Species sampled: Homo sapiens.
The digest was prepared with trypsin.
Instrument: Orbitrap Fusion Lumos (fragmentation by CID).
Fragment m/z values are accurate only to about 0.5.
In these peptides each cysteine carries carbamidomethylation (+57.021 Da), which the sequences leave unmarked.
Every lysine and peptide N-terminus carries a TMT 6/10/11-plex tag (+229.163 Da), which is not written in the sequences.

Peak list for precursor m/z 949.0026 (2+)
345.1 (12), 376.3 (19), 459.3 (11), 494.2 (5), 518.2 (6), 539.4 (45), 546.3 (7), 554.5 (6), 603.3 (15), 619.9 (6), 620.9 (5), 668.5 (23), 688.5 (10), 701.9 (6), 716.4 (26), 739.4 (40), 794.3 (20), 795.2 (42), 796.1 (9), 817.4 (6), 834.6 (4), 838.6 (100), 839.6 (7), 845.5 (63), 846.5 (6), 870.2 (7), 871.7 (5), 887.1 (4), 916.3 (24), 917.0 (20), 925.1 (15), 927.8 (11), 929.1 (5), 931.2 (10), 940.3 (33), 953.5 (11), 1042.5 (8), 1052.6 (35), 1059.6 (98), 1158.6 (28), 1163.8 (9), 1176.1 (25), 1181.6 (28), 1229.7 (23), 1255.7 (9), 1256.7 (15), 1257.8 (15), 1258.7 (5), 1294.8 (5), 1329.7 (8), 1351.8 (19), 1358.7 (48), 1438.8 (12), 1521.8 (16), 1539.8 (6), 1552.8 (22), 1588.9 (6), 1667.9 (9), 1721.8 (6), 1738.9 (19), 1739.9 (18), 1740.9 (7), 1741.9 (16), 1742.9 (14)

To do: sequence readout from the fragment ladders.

The precursor sits at m/z 949.0026 with charge 2+, so the neutral mass is 1895.991 Da.

Take water plus a proton (19.018) as the start and read the y series from the C-terminus:
y1 376.3: +357.3 = K(+229.16)
y2 539.4: +163.1 = Y
y3 668.5: +129.1 = E
y4 739.4: +70.9 = A
y5 838.6: +99.2 = V
y6 953.5: +114.9 = D
y7 1052.6: +99.1 = V
y8 1181.6: +129.0 = E
y9 1294.8: +113.2 = L/I
y10 1351.8: +57.0 = G
y11 1438.8: +87.0 = S
y12 1552.8: +114.0 = N
Taking the last y ion from MH+ leaves 344.2 = D with the terminal +229.16

Reading from the N-terminal end, the b series starts at a proton (1.007):
b1 345.1: +344.1 = D with the terminal +229.16
b2 459.3: +114.2 = N
b3 546.3: +87.0 = S
b4 603.3: +57.0 = G
b5 716.4: +113.1 = L/I
b6 845.5: +129.1 = E
b8 1059.6: +214.1 = a gap (could be D + V, or L/I + T, in either order)
b9 1158.6: +99.0 = V
b10 1229.7: +71.1 = A
b11 1358.7: +129.0 = E
b12 1521.8: +163.1 = Y
What is left from the last b ion to MH+ less water: 357.2 = K(+229.16)

For the matched peptide, DNSGLEVDVAEYK, the calculated mass is 1895.988 Da. These steps cannot tell L from I.

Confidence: 0.99
Annotation:
b1: 345.1
y1: 376.3
b2: 459.3
y2: 539.4
b3: 546.3
b4: 603.3
y3: 668.5
a5: 688.5
b5: 716.4
y4: 739.4
a6: 817.4
y5: 838.6
y5+i: 839.6
b6: 845.5
b6+i: 846.5
p-H2O²⁺: 940.3
y6: 953.5
b8-NH3: 1042.5
y7: 1052.6
b8: 1059.6
b9: 1158.6
y8-H2O: 1163.8
y8: 1181.6
b10: 1229.7
y9: 1294.8
y10: 1351.8
b11: 1358.7
y11: 1438.8
b12: 1521.8
y12: 1552.8